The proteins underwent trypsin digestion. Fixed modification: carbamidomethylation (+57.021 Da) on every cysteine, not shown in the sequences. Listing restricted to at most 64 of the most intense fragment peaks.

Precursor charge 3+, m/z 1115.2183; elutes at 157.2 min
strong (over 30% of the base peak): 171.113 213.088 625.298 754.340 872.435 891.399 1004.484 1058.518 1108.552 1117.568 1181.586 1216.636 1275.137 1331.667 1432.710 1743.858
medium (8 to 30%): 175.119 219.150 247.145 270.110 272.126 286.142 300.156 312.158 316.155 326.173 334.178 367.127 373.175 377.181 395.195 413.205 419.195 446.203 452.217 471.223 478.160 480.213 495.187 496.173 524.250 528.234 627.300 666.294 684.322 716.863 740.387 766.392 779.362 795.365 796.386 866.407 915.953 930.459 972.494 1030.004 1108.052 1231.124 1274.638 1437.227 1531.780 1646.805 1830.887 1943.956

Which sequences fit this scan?
AVENGPDLSVFVGDLSPDVTDVLLHETFSDR
Confidence: almost certain, 99%

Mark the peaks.
  175.119 y1
  377.181 y3
  524.250 y4
  625.298 y5
  754.340 y6
  891.399 y7
  446.203 y7++
  1004.484 y8
  1117.568 y9
  1216.636 y10
  1331.667 y11
  1432.710 y12
  716.863 y12++
  1531.780 y13
  766.392 y13++
  1646.805 y14
  1743.858 y15
  872.435 y15++
  1830.887 y16
  915.953 y16++
  972.494 y17++
  1030.004 y18++
  1058.518 y19++
  1108.052 y20++
  1181.586 y21++
  1231.124 y22++
  1274.638 y23++
  1437.227 y26++
  171.113 b2
  300.156 b3
  471.223 b5
  796.386 b8
  779.362 b8-NH3
  213.088 PD internal
  219.150 VF-CO internal
  247.145 VF internal
  270.110 GPD internal
  272.126 VGD internal
  286.142 GDL internal
  312.158 PDV internal
  326.173 PDL internal
  334.178 SVF internal
  373.175 GDLS internal
  413.205 PDLS internal
  419.195 FVGD internal
  528.234 PDVTD internal
  627.300 PDVTDV internal
  1108.552 y20++ isotope
  1275.137 y23++ isotope

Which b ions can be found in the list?
b2, b3, b5 and b8.

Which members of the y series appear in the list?
y1, y3, y4, y5, y6, y7, y8, y9, y10, y11, y12, y13, y14, y15, y16, y17, y18, y19, y20, y21, y22, y23 and y26.